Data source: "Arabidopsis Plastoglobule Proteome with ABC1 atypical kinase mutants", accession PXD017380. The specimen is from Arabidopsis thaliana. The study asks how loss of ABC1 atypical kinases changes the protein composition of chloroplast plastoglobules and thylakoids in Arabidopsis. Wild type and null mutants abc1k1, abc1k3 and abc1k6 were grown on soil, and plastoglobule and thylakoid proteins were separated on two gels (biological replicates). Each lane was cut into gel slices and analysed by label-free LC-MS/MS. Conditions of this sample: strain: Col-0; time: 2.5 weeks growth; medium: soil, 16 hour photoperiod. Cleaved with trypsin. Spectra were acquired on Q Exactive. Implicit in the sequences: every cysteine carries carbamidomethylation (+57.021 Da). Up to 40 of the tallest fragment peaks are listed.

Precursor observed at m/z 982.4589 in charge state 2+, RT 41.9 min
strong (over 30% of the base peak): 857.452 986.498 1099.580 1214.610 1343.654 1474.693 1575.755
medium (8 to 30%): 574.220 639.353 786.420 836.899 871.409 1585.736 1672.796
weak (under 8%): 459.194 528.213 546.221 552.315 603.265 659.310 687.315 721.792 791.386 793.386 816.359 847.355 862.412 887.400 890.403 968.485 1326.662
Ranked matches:
- FGSPTMEDIEAFSTIYR 99%
PTMs: none; Molecular formula: C88H130N20O29S; Error: -0.0 ppm; Explained intensity: 89%; Bonds covered: 11 of 16; Neutral mass: 1962.903 Da; Stretches of unproven order: F1-S3, T14-R17
Peak labels: 1343.654 y(11), 1474.693 y(12), 1214.610 y(10), 986.498 y(8), 1575.755 y(13), 1099.580 y(9), 857.452 y(7), 1672.796 y(14), 836.899 y(14)++, 786.420 y(6), 639.353 y(5), 871.409 y(15)-H2O++, 574.220 PTMED internal, 968.485 y(8)-H2O, 603.265 b(6)-H2O, 459.194 PTME internal, 552.315 y(4)